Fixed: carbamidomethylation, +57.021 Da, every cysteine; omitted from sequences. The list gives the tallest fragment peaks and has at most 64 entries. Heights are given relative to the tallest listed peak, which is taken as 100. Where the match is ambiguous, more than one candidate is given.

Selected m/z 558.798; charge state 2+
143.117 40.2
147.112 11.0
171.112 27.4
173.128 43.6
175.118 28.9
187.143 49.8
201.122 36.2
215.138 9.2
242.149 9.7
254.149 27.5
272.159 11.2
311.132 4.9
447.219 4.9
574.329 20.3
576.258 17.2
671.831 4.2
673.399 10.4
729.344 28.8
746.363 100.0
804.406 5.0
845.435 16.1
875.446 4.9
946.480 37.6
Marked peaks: 147.112 [y1 +K]; 447.219 [y5]; 576.258 [y6 +Q[+0.9840]]; 746.363 [y8 +GI]; 845.435 [y9 +V]; 946.480 [y10 +T]; 171.112 [b2 +AV]; 272.159 [b3 +T]; 729.344 [y8-17]; 254.149 [b3-18]; 143.117 [a2]; 173.128 [int. VT-28]; 201.122 [int. VT]
Best match: AVTVGIQ[+0.9840]GDAGK - very strong, 98%
Modified residues: deamidation on Q7 | Chemical formula: C47H81N13O18 | Theoretical neutral mass: 1115.5823 Da | Matched intensity: 73% | Bonds covered: 6 of 11

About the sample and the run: The proteins had been digested by trypsin. Run on Q Exactive HF.